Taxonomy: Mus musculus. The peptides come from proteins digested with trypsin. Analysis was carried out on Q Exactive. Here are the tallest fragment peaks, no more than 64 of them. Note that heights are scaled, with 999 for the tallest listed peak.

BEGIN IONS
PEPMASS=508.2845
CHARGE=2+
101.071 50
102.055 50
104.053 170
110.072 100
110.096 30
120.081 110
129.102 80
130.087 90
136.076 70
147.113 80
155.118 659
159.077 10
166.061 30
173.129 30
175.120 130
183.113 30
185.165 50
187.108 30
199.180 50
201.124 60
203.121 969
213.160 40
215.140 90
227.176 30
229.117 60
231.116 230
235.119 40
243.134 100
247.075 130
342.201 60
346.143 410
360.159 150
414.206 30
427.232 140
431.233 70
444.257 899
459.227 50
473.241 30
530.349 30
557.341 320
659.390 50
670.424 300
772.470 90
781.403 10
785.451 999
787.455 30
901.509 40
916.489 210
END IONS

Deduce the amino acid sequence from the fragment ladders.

For the precursor at m/z 508.2845 in charge state 2+, the neutral mass is 1014.554 Da.

Reading the y ions from the C-terminus, with water plus a proton (19.018) as the start:
y1 175.120: +156.102 = R
y? 444.257: +269.137 = unidentified residues
y? 557.341: +113.084 = L/I
y? 670.424: +113.083 = L/I
y? 785.451: +115.027 = D
y? 916.489: +131.038 = M
Delta (MH+ - last y): 99.07 = V

The b-ion series, read from the N-terminus, with a start of 1.007 (one proton):
b2 231.116: +230.109 = possibly E + T, or M + V
b3 346.143: +115.027 = D
b4 459.227: +113.084 = L/I

So far the sequence reads VMDLL[269.137 Da]R, with masses in place of the unread parts. Read L as L or I.

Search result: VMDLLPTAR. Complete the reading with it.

- PTA: calculated 269.138, observed 269.137
The peptide's calculated mass is 1014.553 Da.

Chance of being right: 99%
Fragment ions:
175.120 → y1
444.257 → y4
557.341 → y5
670.424 → y6
785.451 → y7
916.489 → y8
231.116 → b2
346.143 → b3
459.227 → b4
427.232 → y4-NH3
203.121 → a2
431.233 → a4
199.180 → LL-CO internal
201.124 → DL-CO internal
227.176 → LL internal
229.117 → DL internal
247.075 → MD internal
342.201 → DLL internal
360.159 → MDL internal
473.241 → MDLL internal
104.053 → imm M